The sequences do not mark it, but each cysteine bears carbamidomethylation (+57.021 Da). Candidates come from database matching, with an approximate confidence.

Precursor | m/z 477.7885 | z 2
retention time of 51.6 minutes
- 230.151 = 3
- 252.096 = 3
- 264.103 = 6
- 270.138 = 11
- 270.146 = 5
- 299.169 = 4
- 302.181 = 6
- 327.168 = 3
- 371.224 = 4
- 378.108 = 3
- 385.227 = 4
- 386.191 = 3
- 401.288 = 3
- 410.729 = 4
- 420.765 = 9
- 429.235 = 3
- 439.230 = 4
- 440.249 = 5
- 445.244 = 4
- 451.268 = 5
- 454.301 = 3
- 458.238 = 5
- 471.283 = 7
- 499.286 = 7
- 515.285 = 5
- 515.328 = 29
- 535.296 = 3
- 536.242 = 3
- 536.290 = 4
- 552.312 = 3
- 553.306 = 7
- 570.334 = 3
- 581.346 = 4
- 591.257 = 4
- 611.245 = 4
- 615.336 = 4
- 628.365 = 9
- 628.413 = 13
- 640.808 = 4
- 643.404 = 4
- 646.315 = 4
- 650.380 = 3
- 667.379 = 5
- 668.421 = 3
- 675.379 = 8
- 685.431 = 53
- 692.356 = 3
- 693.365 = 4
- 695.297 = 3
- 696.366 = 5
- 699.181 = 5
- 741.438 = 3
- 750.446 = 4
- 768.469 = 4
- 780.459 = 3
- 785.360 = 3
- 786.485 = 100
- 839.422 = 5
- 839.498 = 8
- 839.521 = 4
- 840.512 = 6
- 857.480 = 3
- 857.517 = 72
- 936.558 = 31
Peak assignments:
401.288: y3 +ILR
515.328: y4 +N
628.413: y5 +L
685.431: y6 +G
786.485: y7 +T
857.517: y8 +A
270.146: b3 +PAT
327.168: b4 +G
440.249: b5 +L
667.379: b7 +NI
780.459: b8 +L
668.421: y6-NH3
768.469: y7-H2O
385.227: y7-NH3++
839.521: y8-H2O
536.290: b6-H2O
299.169: a4
454.301: LNIL internal
Plausible peptides: {"PATGLNILR": "99%"}
Modified residues: none
Share of listed intensity explained: 57%
Residues whose order the peaks leave open: none

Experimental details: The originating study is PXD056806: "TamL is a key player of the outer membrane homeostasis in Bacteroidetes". The sample was obtained from Flavobacterium johnsoniae. Conditions of this sample: medium: CYE medium. Protein digestion was performed with trypsin. Recorded on timsTOF Pro.